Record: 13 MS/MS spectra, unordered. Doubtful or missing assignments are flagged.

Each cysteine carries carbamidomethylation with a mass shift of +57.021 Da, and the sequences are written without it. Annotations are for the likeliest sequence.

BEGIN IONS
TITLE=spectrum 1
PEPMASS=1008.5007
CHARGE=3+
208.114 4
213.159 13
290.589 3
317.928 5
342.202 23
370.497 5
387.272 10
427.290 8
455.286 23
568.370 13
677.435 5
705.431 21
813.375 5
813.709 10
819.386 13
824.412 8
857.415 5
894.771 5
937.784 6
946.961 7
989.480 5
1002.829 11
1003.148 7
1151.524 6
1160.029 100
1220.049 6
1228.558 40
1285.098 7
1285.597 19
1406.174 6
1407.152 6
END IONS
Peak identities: -
Top hit: unassigned
Measured neutral mass: 3022.480 Da

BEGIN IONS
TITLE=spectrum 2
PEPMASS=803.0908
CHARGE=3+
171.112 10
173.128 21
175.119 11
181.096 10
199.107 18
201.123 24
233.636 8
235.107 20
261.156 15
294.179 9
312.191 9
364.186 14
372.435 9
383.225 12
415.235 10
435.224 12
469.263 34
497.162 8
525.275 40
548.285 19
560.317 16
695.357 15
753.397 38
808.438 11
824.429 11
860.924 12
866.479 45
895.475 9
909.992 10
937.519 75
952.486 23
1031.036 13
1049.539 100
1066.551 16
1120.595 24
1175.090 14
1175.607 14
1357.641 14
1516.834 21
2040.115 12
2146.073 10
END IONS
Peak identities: {"LS-CO internal": 173.128, "LS internal": 201.123, "y2": 261.156, "b8++": 469.263, "y9++": 525.275, "y4": 548.285, "b10-H2O++": 560.317, "y5": 695.357, "b6": 753.397, "y6": 808.438, "b7": 866.479, "y7": 895.475, "b8": 937.519, "y8": 952.486, "y9": 1049.539, "b19": 2146.073}
Top hit: M(ox)IHELLLALSGYPGSIFTWNK with an M+1 precursor
Certainty: 99%
Backbone bonds with an ion: 10 of 20
Measured neutral mass: 2406.251 Da (M+1 peak)
Order not fixed by the main ion series: M1-L6, L9-Y12, T18-W19, N20-K21

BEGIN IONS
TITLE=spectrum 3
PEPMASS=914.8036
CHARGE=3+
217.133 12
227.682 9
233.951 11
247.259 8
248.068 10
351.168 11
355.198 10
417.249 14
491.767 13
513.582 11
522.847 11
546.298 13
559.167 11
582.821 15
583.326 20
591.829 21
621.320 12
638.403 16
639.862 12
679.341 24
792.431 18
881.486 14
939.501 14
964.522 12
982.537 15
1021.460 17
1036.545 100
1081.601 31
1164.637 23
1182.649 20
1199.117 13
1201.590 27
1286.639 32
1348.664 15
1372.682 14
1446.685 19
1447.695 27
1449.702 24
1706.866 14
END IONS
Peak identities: {"CS internal": 248.068, "y4": 417.249, "b9++": 491.767, "b11-H2O++": 582.821, "b11-NH3++": 583.326, "b11++": 591.829, "b6": 638.403, "b12-NH3++": 639.862, "y6": 679.341, "y7": 792.431, "b8": 881.486, "y8": 939.501, "b9-H2O": 964.522, "b9": 982.537, "y9": 1036.545, "b10": 1081.601, "b11-H2O": 1164.637, "b11": 1182.649, "y11": 1286.639, "y12": 1446.685, "y12 iso1": 1447.695}
Top hit: ARPSIIQDTVTLCSYPFIFDAQAK with an M+1 precursor
Certainty: 99%
Backbone bonds with an ion: 12 of 23
Measured neutral mass: 2741.389 Da (M+1 peak)
Order not fixed by the main ion series: A1-I6, Q7-D8, S14-Y15, F19-D20, A21-K24

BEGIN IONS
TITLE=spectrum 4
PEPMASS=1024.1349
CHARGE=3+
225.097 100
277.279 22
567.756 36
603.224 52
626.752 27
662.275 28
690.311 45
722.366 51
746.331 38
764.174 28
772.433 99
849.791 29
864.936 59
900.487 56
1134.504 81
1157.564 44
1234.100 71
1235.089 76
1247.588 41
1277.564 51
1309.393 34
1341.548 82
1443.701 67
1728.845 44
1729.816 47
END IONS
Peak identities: -
Top hit: no confident match
Measured neutral mass: 3069.383 Da

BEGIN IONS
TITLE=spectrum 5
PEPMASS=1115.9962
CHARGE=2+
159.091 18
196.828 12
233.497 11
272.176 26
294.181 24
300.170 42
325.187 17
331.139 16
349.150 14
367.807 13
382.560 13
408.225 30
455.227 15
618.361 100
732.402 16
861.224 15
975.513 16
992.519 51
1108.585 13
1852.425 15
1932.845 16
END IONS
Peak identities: -
Top hit: not identified
Measured neutral mass: 2229.978 Da

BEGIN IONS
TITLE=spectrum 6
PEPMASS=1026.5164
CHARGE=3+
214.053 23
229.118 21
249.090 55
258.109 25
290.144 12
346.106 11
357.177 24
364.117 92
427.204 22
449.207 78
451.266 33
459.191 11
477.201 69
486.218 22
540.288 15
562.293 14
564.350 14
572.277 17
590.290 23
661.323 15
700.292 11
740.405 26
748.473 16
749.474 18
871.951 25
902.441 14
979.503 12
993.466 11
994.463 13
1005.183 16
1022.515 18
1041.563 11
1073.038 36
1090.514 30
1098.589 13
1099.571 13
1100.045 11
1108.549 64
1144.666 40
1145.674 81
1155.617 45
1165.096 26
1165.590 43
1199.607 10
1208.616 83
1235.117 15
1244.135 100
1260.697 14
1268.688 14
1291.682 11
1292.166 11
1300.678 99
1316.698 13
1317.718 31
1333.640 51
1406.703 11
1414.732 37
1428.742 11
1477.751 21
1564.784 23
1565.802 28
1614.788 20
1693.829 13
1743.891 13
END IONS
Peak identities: {"DI internal": 229.118, "b2": 249.090, "y2": 290.144, "b3-H2O": 346.106, "b3": 364.117, "y3": 427.204, "a4": 449.207, "SLLH internal": 451.266, "b4-H2O": 459.191, "b4": 477.201, "y4": 540.288, "a5": 562.293, "b5-H2O": 572.277, "b5": 590.290, "b6": 661.323, "y6": 740.405, "y16++": 871.951, "y19++": 1022.515, "y9": 1041.563, "y20++": 1073.038, "y10": 1098.589, "y21-H2O++": 1099.571, "y21-NH3++": 1100.045, "y21++": 1108.549, "y11": 1155.617, "y22++": 1165.096, "y22++ iso1": 1165.590, "y23-H2O++": 1199.607, "y23++": 1208.616, "y24-H2O++": 1235.117, "y24++": 1244.135, "y12": 1268.688, "y25-H2O++": 1291.682, "y25-NH3++": 1292.166, "y25++": 1300.678, "y27++": 1414.732, "y13": 1428.742, "y15": 1614.788}
Top hit: TM(ox)DILASLATSVDKGECLGGSTLSLLHDR with an M+1 precursor
Certainty: 99%
Backbone bonds with an ion: 20 of 28
Measured neutral mass: 3076.527 Da (M+1 peak)
Order not fixed by the main ion series: T1-M2, S11-D13, G15-E16, S21-L23, S24-L25, D28-R29

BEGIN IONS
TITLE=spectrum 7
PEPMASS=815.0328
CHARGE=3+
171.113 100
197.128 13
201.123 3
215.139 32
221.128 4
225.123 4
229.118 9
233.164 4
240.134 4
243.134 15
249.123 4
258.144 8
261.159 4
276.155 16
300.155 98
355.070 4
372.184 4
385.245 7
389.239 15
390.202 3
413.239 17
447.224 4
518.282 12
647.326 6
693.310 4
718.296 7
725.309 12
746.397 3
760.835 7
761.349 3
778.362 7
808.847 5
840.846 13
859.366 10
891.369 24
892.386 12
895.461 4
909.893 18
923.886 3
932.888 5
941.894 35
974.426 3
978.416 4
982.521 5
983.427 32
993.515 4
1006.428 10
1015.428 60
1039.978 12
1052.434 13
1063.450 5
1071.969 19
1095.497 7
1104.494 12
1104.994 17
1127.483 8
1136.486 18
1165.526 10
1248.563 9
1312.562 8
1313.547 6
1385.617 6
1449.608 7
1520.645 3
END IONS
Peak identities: {"b2": 171.113, "VE-CO internal": 201.123, "EI-CO internal": 215.139, "FT-CO internal": 221.128, "EI-H2O internal": 225.123, "VE internal": 229.118, "IF-CO internal": 233.164, "EI internal": 243.134, "FT internal": 249.123, "y2-H2O": 258.144, "IF internal": 261.159, "y2": 276.155, "b3": 300.155, "a4": 385.245, "y3": 389.239, "EIF internal": 390.202, "b4": 413.239, "y4": 518.282, "y5": 647.326, "y11-CH4SO++": 693.310, "y11++": 725.309, "y12++": 760.835, "y12++ iso1": 761.349, "y6": 778.362, "y13-CH4SO++": 808.847, "y13++": 840.846, "y14-CH4SO++": 859.366, "y14++": 891.369, "y15-CH4SO++": 909.893, "y15-H2O++": 932.888, "y15++": 941.894, "y16-CH4SO++": 983.427, "y16-H2O++": 1006.428, "y16++": 1015.428, "y17-CH4SO++": 1039.978, "y8": 1052.434, "y17-NH3++": 1063.450, "y17++": 1071.969, "y18-CH4SO++": 1104.494, "y18-CH4SO++ iso1": 1104.994, "y18-H2O++": 1127.483, "y18++": 1136.486, "y9": 1165.526, "y10-CH4SO": 1248.563, "y10": 1312.562, "y10 iso1": 1313.547, "y11-CH4SO": 1385.617, "y11": 1449.608, "y12": 1520.645}
Top hit: AVEIFTTCAHM(ox)ICNMEELEK with an M+1 precursor
Certainty: 99%
Backbone bonds with an ion: 16 of 19
Measured neutral mass: 2442.077 Da (M+1 peak)
Order not fixed by the main ion series: A1-V2, C13-N14, E19-K20

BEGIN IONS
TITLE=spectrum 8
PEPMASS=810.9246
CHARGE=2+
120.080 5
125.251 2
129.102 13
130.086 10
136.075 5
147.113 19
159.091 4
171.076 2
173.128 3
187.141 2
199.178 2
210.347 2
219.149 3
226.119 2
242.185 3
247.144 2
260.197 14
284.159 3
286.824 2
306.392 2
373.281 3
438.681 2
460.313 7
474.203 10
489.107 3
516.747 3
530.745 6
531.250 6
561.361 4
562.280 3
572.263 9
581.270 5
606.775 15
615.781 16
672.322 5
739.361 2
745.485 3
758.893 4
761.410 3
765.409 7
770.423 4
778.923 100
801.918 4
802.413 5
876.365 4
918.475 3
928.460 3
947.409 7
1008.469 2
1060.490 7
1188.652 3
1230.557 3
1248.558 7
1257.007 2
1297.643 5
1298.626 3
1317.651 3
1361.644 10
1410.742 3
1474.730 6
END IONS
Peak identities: {"y1-H2O": 129.102, "y1-NH3": 130.086, "y1": 147.113, "imm W": 159.091, "y2-H2O": 242.185, "y2": 260.197, "y3": 373.281, "b7++": 438.681, "y4": 460.313, "b8++": 474.203, "b9++": 530.745, "b9++ iso1": 531.250, "y5": 561.361, "b10-H2O++": 572.263, "b10++": 581.270, "b11-H2O++": 615.781, "b12-H2O++": 672.322, "y7": 745.485, "p-CH4SO++": 778.923, "p-H2O++": 801.918, "p-NH3++": 802.413, "b7": 876.365, "b8": 947.409, "b9": 1060.490, "y11": 1188.652, "b11-H2O": 1230.557, "b11": 1248.558, "b12-CH4SO": 1297.643, "b12-CH4SO iso1": 1298.626, "b12": 1361.644, "b13-CH4SO": 1410.742, "b13": 1474.730}
Top hit: M(ox)REWGAEALTSLIK
Certainty: 99%
Backbone bonds with an ion: 8 of 13
Measured neutral mass: 1619.835 Da
Order not fixed by the main ion series: M1-E3, W4-E7

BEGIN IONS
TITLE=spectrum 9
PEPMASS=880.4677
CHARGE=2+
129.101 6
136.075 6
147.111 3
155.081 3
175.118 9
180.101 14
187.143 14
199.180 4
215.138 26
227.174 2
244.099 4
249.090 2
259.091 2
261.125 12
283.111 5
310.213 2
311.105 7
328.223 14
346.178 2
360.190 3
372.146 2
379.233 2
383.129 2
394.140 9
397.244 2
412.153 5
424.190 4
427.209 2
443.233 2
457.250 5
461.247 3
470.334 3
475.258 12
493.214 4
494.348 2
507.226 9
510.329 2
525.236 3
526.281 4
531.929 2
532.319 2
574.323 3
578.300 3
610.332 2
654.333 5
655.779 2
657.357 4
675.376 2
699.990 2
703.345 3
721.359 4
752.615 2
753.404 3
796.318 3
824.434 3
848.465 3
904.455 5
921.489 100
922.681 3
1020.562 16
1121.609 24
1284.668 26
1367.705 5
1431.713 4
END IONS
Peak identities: {"imm Y": 136.075, "y1": 175.118, "a2": 187.143, "LL-CO internal": 199.180, "b2": 215.138, "LL internal": 227.174, "LM(ox) internal": 261.125, "M(ox)Y-CO internal": 283.111, "b3-H2O": 310.213, "M(ox)Y internal": 311.105, "b3": 328.223, "M(ox)YT-H2O internal": 394.140, "M(ox)YT internal": 412.153, "LM(ox)Y internal": 424.190, "b4-H2O": 457.250, "y8++": 461.247, "b4": 475.258, "LM(ox)YT internal": 525.236, "y4": 526.281, "b5-CH4SO": 574.323, "y5": 654.333, "b6-CH4SO": 675.376, "b6-H2O": 721.359, "y6": 753.404, "y7": 824.434, "y8-NH3": 904.455, "y8": 921.489, "y9": 1020.562, "y10": 1121.609, "y11": 1284.668, "y12-CH4SO": 1367.705, "y12": 1431.713}
Top hit: TLLM(ox)YTVPAVQGFFR with an M+1 precursor
Certainty: 99%
Backbone bonds with an ion: 11 of 14
Measured neutral mass: 1758.921 Da (M+1 peak)
Order not fixed by the main ion series: T1-L2, G12-F14

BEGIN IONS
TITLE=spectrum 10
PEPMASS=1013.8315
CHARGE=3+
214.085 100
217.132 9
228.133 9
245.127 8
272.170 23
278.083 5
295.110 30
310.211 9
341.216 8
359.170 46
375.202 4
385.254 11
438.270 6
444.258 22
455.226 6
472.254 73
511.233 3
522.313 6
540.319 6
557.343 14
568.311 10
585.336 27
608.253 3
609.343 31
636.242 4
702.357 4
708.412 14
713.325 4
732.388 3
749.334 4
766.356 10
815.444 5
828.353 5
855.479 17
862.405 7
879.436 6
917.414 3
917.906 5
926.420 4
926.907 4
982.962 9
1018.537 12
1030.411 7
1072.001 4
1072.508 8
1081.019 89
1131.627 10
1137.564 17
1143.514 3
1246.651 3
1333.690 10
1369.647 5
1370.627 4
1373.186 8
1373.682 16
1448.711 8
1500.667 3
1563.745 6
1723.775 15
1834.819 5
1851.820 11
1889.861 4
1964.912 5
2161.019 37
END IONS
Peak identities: {"PF-CO internal": 217.132, "NL internal": 228.133, "PF internal": 245.127, "y2": 272.170, "b2": 295.110, "IPV internal": 310.211, "NLI internal": 341.216, "PFN internal": 359.170, "FNL internal": 375.202, "y3": 385.254, "NLIP internal": 438.270, "PFNL internal": 472.254, "y4": 522.313, "PFNLI internal": 585.336, "y5": 609.343, "b5-NH3": 636.242, "b6-CH4SO": 702.357, "y6": 708.412, "PVIQCD internal": 713.325, "b6-NH3": 749.334, "b6": 766.356, "b7-CH4SO": 815.444, "y7": 855.479, "b7": 879.436, "y15-H2O++": 917.414, "y15-NH3++": 917.906, "y15++": 926.420, "y15++ iso1": 926.907, "y16++": 982.962, "y8": 1018.537, "y18-H2O++": 1072.001, "y18-NH3++": 1072.508, "y18++": 1081.019, "y9": 1131.627, "y19++": 1137.564, "y10": 1246.651, "y11": 1333.690, "y23++": 1373.186, "y23++ iso1": 1373.682, "y12": 1448.711, "y13": 1563.745, "y14": 1723.775, "y15-NH3": 1834.819, "y15": 1851.820, "y16": 1964.912, "y18": 2161.019}
Top hit: FM(ox)PFNLIPVIQCDDSDLYFVSHLPR
Certainty: 99%
Backbone bonds with an ion: 18 of 24
Measured neutral mass: 3038.473 Da
Order not fixed by the main ion series: F1-M2, P3-L6, P8-V9, P24-R25

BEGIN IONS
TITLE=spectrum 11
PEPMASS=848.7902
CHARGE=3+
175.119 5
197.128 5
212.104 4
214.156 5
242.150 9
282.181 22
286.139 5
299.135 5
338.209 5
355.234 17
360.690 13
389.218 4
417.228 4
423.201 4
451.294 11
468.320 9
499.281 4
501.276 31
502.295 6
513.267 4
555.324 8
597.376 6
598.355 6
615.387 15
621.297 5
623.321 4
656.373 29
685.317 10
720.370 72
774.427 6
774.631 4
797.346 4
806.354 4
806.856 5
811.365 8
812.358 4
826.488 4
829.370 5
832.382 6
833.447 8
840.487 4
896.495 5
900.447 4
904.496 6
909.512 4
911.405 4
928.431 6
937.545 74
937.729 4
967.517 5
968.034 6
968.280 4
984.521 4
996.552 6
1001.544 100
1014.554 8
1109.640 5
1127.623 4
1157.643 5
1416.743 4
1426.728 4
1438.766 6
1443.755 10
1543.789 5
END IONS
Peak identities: {"y1": 175.119, "VP internal": 197.128, "y3++": 212.104, "a2": 214.156, "b2": 242.150, "PAL internal": 282.181, "IGD internal": 286.139, "PNS internal": 299.135, "b3-NH3": 338.209, "b3": 355.234, "y6++": 360.690, "y7++": 417.228, "y3": 423.201, "b4-NH3": 451.294, "b4": 468.320, "y9++": 501.276, "PNSTI internal": 513.267, "b5-H2O": 597.376, "b5-NH3": 598.355, "b5": 615.387, "y5": 623.321, "y6-CH4SO": 656.373, "y6": 720.370, "b7": 826.488, "y7": 833.447, "y8-CH4SO": 840.487, "b8-NH3": 896.495, "y8": 904.496, "y9-CH4SO": 937.545, "y9-NH3": 984.521, "b9-H2O": 996.552, "y9": 1001.544, "b9": 1014.554, "b10-H2O": 1109.640, "b10": 1127.623, "y11": 1157.643, "y14": 1416.743, "b14-NH3": 1426.728, "b14": 1443.755}
Top hit: QLLLFPNSTIGDSGVPALPSLTM(ox)R with an M+1 precursor
Certainty: 99%
Backbone bonds with an ion: 16 of 23
Measured neutral mass: 2543.349 Da (M+1 peak)
Order not fixed by the main ion series: Q1-L2, P6-N7, S8-T9, G11-S13, S20-L21, T22-M23

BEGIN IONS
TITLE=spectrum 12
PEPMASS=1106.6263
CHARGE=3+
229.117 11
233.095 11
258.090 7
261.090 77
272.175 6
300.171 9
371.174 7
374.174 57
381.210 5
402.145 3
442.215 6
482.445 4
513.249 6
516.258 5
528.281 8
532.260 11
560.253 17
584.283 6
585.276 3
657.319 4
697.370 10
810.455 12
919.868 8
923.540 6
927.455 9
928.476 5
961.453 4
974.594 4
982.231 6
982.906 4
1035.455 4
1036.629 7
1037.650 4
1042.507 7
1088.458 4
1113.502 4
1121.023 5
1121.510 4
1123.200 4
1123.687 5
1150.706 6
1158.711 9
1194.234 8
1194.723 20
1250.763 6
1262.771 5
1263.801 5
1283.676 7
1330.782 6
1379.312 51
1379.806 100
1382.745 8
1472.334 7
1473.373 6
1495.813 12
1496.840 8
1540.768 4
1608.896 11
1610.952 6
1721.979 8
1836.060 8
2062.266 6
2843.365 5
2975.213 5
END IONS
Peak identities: {"a2": 233.095, "PC internal": 258.090, "b2": 261.090, "LW-CO internal": 272.175, "LW internal": 300.171, "PCL internal": 371.174, "b3": 374.174, "y3": 381.210, "PCLA internal": 442.215, "y9-NH3++": 513.249, "y4": 528.281, "a4": 532.260, "b4": 560.253, "PCLAAA internal": 584.283, "b5": 657.319, "y17++": 974.594, "y9": 1042.507, "y20++": 1123.200, "y20++ iso1": 1123.687, "y21++": 1158.711, "y22++": 1194.234, "y22++ iso1": 1194.723, "y23++": 1250.763, "y11": 1283.676, "b24++": 1330.782, "y25++": 1379.312, "y25++ iso1": 1379.806, "y12": 1382.745, "y26++": 1472.334, "y13": 1495.813, "y13 iso1": 1496.840, "y14": 1608.896, "y15": 1721.979}
Top hit: MELWPCLAAALLLLLLLVQLSRAAEFYAK with an M+1 precursor
Certainty: 99%
Backbone bonds with an ion: 18 of 28
Measured neutral mass: 3316.857 Da (M+1 peak)
Order not fixed by the main ion series: M1-E2, A10-L12, Q19-L20, S21-A24, Y27-K29

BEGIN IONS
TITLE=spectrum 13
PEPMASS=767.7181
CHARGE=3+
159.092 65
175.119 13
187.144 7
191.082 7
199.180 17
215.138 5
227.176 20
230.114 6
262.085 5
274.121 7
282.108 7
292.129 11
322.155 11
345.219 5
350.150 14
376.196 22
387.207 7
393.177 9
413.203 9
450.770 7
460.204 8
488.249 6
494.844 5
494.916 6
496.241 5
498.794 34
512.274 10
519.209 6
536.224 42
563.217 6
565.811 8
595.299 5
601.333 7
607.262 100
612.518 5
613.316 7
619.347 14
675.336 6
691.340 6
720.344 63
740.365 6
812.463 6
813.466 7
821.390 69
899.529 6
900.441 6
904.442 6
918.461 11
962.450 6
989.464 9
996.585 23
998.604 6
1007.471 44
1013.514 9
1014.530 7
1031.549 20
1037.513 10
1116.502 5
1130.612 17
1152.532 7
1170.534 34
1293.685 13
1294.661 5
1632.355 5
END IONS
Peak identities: {"imm W": 159.092, "y1": 175.119, "TI-CO internal": 187.144, "a2": 199.180, "TI internal": 215.138, "b2": 227.176, "QT internal": 230.114, "YQ internal": 292.129, "YW-CO internal": 322.155, "YW internal": 350.150, "y4": 376.196, "YQT internal": 393.177, "PDSL internal": 413.203, "PDSLV internal": 512.274, "y5-NH3": 519.209, "y5": 536.224, "b5-H2O": 601.333, "y6": 607.262, "b5": 619.347, "PDSLVY internal": 675.336, "y7": 720.344, "y8": 821.390, "b8-H2O": 900.441, "b8": 918.461, "y9-H2O": 989.464, "y9": 1007.471, "b9-H2O": 1013.514, "b9-NH3": 1014.530, "b9": 1031.549, "y18++": 1037.513, "b10": 1130.612, "y10-H2O": 1152.532, "y10": 1170.534, "b11": 1293.685}
Top hit: ILYQTPDSLVYWTIACGGSR with an M+1 precursor
Certainty: 99%
Backbone bonds with an ion: 12 of 19
Measured neutral mass: 2300.132 Da (M+1 peak)
Order not fixed by the main ion series: Y3-T5, P6-S8, G17-S19

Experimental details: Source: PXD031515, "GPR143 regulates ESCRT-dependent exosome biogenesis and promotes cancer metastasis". Origin (species): Homo sapiens. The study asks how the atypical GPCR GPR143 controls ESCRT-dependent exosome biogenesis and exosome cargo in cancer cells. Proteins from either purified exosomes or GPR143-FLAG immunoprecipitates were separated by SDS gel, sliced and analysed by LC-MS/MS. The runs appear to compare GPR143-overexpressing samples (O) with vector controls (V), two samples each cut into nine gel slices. The experiment used Q Exactive as its mass spectrometer.